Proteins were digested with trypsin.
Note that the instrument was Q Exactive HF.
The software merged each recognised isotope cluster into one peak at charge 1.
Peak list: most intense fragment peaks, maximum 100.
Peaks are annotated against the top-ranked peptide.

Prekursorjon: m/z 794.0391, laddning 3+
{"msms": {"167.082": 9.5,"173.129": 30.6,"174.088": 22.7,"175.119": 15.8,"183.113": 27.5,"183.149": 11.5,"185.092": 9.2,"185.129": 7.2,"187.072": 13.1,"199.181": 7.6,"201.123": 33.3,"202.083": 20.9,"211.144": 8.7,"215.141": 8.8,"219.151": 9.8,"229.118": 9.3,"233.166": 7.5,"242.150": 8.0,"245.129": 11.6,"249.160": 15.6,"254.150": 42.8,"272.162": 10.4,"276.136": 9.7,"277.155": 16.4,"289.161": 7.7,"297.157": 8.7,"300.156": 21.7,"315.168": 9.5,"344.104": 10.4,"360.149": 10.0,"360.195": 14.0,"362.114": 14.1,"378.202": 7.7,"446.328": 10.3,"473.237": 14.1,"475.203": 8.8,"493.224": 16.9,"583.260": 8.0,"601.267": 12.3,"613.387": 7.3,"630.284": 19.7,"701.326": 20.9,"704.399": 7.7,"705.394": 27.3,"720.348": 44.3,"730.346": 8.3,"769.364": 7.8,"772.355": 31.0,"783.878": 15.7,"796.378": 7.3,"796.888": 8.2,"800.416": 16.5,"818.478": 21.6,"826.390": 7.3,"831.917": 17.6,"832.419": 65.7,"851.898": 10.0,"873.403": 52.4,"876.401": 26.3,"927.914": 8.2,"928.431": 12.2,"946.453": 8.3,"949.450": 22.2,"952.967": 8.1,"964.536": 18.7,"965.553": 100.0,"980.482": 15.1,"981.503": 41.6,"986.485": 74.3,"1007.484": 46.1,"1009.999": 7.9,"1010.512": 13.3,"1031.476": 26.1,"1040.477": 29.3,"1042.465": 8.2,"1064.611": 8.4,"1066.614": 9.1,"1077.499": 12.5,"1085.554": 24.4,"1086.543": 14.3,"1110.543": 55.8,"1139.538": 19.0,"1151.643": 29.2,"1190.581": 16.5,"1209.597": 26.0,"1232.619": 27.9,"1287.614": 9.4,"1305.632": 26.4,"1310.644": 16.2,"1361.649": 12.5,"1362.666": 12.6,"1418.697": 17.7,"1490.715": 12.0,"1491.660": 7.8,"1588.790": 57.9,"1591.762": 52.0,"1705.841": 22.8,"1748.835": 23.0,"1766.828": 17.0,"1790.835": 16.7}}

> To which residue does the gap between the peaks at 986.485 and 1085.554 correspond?
Delta = 99.069; match: valine (V) (residue mass 99.068).

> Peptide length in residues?
Its length is 21 residues.

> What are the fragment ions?
y3	493.224
y4	630.284
y5	701.326
y6	772.355
y7	873.403
y8	986.485
y9	1085.554
y10	1232.619
y11	1361.649
y12	1490.715
y13	1591.762
y13(2+)	796.378
y16(2+)	952.967
y17(2+)	981.503
y18(2+)	1009.999
b2	202.083
b3	362.114
b3-H2O	344.104
a2	174.088
internal GGSL	315.168

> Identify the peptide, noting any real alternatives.
NSC[Carbamidomethyl]GGSLITEEFVLTAAHC[Carbamidomethyl]WK
Confidence: very high, 99%

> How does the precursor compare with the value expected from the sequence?
theoretical_mz=794.0402; error=-1.4 ppm.